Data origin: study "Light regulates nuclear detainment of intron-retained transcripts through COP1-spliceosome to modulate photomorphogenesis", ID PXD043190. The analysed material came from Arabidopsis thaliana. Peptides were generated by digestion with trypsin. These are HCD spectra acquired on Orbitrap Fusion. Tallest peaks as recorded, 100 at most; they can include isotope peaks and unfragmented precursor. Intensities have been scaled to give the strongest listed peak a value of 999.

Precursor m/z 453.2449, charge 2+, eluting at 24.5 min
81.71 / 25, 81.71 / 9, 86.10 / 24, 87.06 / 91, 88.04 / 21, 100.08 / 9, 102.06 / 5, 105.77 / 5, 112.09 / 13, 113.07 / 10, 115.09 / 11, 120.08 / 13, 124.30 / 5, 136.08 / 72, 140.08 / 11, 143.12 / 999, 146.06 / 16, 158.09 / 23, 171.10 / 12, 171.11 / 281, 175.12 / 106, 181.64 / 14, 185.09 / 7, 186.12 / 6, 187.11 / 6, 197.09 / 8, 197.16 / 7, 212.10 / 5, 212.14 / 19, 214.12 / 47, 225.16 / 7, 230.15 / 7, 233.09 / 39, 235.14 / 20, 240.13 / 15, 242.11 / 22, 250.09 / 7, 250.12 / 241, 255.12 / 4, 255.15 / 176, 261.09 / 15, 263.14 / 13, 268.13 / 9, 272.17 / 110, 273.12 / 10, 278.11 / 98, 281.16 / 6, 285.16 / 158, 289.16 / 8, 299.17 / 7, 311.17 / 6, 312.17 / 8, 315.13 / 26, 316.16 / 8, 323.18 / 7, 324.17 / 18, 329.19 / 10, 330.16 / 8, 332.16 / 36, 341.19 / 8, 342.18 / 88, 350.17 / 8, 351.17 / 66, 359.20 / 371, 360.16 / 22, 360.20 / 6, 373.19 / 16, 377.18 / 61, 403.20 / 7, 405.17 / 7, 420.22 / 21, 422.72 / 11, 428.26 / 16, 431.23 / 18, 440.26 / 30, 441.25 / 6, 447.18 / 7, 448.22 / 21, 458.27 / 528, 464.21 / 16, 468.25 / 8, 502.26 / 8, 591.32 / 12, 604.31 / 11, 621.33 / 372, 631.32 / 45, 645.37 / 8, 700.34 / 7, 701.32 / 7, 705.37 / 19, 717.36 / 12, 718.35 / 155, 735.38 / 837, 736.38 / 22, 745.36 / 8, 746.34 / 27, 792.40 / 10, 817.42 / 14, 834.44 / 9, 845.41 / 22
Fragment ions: 175.12 -> y1+, 272.17 -> y2+, 359.20 -> y3+, 458.27 -> y4+, 621.33 -> y5+, 311.17 -> y5++, 735.38 -> y6+, 171.11 -> b2+, 285.16 -> b3+, 448.22 -> b4+, 158.09 -> y1-NH3+, 255.15 -> y2-NH3+, 341.19 -> y3-H2O+, 342.18 -> y3-NH3+, 440.26 -> y4-H2O+, 441.25 -> y4-NH3+, 604.31 -> y5-NH3+, 717.36 -> y6-H2O+, 718.35 -> y6-NH3+, 817.42 -> y7-NH3+, 268.13 -> b3-NH3+, 143.12 -> a2+, 420.22 -> a4+, 185.09 -> internal SP, 186.12 -> internal VN-CO, 187.11 -> internal VS, 214.12 -> internal VN, 235.14 -> internal YV-CO, 250.12 -> internal NY-CO, 263.14 -> internal YV, 278.11 -> internal NY, 332.16 -> internal YVS-H2O, 350.17 -> internal YVS, 377.18 -> internal VNY, 464.21 -> internal NYVS, 87.06 -> immonium N, 112.09 -> immonium R-NH3, 136.08 -> immonium Y, 736.38 -> y6+ isotope
Top candidate: AVNYVSPR - 99%
Molecular formula: C40H64N12O12; Monoisotopic mass: 904.4767 Da; Error: -1.6 ppm; Intensity explained: 86%; Bonds covered: 6 of 7; From protein: Photosystem II CP43 reaction center protein (psbC, P56778); Organism: Arabidopsis thaliana